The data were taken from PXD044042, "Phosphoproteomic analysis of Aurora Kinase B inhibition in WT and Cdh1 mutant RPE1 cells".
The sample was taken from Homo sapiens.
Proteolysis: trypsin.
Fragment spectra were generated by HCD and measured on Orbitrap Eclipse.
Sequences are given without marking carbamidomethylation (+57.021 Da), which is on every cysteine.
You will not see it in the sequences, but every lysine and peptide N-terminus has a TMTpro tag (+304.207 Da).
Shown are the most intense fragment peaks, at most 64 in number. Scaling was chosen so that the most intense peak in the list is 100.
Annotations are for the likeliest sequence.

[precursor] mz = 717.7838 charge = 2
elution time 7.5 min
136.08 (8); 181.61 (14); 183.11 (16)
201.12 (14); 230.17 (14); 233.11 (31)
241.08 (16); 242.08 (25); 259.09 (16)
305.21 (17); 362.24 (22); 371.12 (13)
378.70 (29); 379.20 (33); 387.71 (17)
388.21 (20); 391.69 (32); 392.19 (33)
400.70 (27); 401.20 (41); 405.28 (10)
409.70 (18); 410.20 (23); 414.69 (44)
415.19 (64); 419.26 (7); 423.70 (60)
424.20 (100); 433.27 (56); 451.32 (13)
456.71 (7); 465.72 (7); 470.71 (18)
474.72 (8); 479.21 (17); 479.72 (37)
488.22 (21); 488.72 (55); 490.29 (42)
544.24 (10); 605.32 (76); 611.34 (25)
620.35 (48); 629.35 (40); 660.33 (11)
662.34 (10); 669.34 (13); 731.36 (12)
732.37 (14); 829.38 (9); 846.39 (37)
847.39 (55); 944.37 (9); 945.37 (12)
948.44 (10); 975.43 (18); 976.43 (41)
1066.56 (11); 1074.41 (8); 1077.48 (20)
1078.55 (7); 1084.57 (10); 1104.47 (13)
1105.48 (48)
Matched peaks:
233.11	y2
305.21	cleaved tag
362.24	b1
405.28	a2
433.27	b2
490.29	b3
605.32	b4
662.34	b5
731.36	b6-H3PO4
846.39	b7-H3PO4
944.37	b7
975.43	b8-H3PO4
1104.47	b9-H3PO4
Peptide matches:
  GAGDGS(ph)DEEVD | confident
Precursor mass error: +0.7 ppm | Explained intensity: 22% | Backbone bonds with an ion: 7 of 10 | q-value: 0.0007 | Protein: Myosin-9 (MYH9, P35579) | Position in protein: 1938-1948 | Taxon: Homo sapiens | Measured neutral mass: 1433.553 Da | Order taken from the database: S6-D7, V10-D11